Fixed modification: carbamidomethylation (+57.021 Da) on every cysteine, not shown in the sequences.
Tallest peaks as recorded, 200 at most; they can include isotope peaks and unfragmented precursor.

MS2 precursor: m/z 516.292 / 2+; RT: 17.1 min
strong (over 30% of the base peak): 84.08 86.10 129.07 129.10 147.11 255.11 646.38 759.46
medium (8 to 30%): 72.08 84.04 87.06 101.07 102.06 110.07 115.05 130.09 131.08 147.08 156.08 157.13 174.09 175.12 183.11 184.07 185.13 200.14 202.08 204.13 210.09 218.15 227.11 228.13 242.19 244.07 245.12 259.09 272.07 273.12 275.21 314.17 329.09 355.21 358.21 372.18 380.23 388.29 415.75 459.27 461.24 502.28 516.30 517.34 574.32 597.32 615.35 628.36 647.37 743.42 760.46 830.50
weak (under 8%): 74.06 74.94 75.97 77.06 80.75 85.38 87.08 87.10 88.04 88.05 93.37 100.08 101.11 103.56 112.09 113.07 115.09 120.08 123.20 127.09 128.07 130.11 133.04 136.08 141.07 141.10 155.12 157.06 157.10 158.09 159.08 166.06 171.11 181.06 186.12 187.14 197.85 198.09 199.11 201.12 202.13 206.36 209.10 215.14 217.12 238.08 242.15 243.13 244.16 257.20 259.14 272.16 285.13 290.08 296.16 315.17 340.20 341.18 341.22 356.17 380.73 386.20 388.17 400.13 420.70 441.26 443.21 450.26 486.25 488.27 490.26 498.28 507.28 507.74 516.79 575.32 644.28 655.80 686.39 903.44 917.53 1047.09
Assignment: GGSAIEELKK, confident, 99%
Matched intensity: 50%
Observed mass: 1030.569 Da
Assignments: immonium E-H2O (84.04); immonium K-NH3 (84.08); immonium L/I (86.10); a2 (87.06); immonium L/I isotope (87.10); immonium K (101.11); immonium E (102.06); b2 (115.05); y1-H2O (129.10); y1-NH3 (130.09); y1-H2O isotope (130.11); y1 (147.11); a3 (174.09); b3-H2O (184.07); b3 (202.08); a4 (245.12); b4-H2O (255.11); y2-H2O (257.20); b4 (273.12); y2 (275.21); internal AIE-H2O (296.16); internal AIE (314.17); internal AIE isotope (315.17); a5 (358.21); internal IEE (372.18); y6++ (380.23); y6++ isotope (380.73); b5 (386.20); y3 (388.29); y7++ (415.75); internal AIEE (443.21); y8-H2O++ (450.26); y8++ (459.27); precursor-H2O++ (507.28); y5-H2O (628.36); y5 (646.38); y6 (759.46); y6 isotope (760.46); y7 (830.50); y8 (917.53)

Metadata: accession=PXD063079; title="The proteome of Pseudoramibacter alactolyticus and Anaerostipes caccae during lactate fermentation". Organisms in this study: Anaerostipes caccae and Pseudoramibacter alactolyticus. Experimental condition: material: cells; time: mid-exponential phase. Peptides were produced with trypsin as the protease. Instrument = Q Exactive; fragmentation = HCD.